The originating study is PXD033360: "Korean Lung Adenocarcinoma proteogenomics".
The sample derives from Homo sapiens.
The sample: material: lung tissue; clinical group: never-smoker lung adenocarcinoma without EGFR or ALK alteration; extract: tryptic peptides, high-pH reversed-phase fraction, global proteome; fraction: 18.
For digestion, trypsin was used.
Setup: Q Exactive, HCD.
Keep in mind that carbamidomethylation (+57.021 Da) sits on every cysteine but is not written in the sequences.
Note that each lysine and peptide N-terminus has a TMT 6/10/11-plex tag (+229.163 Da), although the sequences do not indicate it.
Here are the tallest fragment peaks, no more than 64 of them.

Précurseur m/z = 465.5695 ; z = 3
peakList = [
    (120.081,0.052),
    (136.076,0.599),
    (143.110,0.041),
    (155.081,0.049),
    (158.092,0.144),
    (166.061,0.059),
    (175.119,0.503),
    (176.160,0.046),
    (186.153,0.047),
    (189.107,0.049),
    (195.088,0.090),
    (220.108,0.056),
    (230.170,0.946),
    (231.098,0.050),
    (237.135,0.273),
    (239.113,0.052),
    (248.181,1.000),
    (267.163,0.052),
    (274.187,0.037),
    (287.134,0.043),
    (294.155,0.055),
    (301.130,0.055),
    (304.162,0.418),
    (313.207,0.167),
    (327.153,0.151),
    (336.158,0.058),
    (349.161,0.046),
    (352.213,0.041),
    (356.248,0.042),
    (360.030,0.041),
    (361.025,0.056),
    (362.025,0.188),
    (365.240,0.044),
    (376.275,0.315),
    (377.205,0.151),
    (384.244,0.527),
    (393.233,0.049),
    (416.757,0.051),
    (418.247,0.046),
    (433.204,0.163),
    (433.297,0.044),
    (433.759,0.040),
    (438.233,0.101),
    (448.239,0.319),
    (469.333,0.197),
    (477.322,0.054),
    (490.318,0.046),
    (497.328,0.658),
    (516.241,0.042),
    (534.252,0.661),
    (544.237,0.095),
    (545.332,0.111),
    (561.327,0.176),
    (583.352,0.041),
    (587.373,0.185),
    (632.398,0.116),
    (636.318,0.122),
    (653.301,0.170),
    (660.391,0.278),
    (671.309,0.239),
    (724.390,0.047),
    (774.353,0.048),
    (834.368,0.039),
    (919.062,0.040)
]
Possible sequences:
* M(ox)ALYHTEER [confident, 99%]
Modified residues: oxidation on M1
Elemental formula: C57[13C]4H96N15[15N]O19S
Precursor error: +0.3 ppm
Bond coverage: 8 of 8
Protein: Inorganic pyrophosphatase 2, mitochondrial (PPA2, Q9H2U2)
Organism: Homo sapiens
Observed mass: 1393.687 Da
Fragment annotation:
230.170: tag ion
534.252: y4
497.328: b3-64
136.076: imm(Y)
384.244: b2-64
175.119: y1
304.162: y2
448.239: b2
660.391: b4-64
671.309: y5
561.327: b3
653.301: y5-18
433.204: y3
327.153: y5-18^2
377.205: b1
158.092: y1-17
336.158: y5^2
724.390: b4
287.134: y2-17
516.241: y4-18
834.368: y6